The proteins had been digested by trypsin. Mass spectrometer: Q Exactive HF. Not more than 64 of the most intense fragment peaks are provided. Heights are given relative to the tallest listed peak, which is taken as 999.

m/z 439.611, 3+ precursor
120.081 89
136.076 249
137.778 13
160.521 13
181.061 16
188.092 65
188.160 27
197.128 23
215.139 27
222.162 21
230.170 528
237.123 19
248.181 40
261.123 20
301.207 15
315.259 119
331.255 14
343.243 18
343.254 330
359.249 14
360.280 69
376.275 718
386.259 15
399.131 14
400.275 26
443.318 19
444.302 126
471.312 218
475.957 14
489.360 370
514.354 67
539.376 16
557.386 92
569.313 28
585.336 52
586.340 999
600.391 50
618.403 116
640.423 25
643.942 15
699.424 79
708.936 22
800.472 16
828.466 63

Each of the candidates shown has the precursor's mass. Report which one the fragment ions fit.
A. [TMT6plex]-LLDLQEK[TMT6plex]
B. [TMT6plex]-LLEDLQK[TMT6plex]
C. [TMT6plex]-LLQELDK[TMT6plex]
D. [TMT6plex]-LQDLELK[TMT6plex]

Candidate D. Matched b and y ions stand at 2 for A, 2 for B, 2 for C and 8 for D.

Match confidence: 99%
Labelled peaks:
mz,ion
230.170,intact tag
315.259,a(1)
343.254,b(1)
359.249,y(1)-NH3
376.275,y(1)
443.318,a(2)
471.312,b(2)
489.360,y(2)
569.313,b(3)-NH3
586.340,b(3)
600.391,y(3)-H2O
618.403,y(3)
699.424,b(4)
800.472,a(5)
828.466,b(5)